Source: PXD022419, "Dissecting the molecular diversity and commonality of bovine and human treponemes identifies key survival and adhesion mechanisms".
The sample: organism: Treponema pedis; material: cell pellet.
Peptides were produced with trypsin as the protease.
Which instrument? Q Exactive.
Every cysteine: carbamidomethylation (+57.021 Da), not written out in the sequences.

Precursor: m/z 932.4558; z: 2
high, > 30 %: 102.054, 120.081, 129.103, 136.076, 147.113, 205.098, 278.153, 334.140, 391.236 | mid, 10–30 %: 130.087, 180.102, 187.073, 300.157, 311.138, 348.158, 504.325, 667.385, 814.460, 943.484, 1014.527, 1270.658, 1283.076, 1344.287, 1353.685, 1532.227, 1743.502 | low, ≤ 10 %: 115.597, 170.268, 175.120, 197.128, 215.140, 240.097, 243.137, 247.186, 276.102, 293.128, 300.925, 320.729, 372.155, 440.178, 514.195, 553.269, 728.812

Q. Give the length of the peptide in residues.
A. Residues: 15.

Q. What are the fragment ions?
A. [(102.054, "imm. E"), (120.081, "imm. F"), (129.103, "y1-H2O"), (130.087, "y1-NH3"), (136.076, "imm. Y"), (147.113, "y1"), (187.073, "int GE"), (205.098, "b2"), (276.102, "int M[Oxidation]Q"), (278.153, "y2"), (300.157, "int GEI"), (311.138, "int FY"), (334.140, "b3"), (348.158, "int AEF"), (391.236, "y3"), (440.178, "int EFY"), (504.325, "y4"), (553.269, "int EFYI"), (667.385, "y5"), (814.460, "y6"), (943.484, "y7"), (1014.527, "y8"), (1270.658, "y10"), (1353.685, "y11-CH4SO")]

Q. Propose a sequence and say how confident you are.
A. FGEIM[Oxidation]QQAEFYILMK (99%)

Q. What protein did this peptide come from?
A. Glycine reductase complex protein GrdC (grdC, S6A7X5, Treponema pedis), residues 91 to 105.

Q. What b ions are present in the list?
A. b2 and b3.

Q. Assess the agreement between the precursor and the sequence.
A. Taking 932.4546 as the calculated m/z, the error equals +1.3 ppm.

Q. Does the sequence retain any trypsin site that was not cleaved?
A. It has none.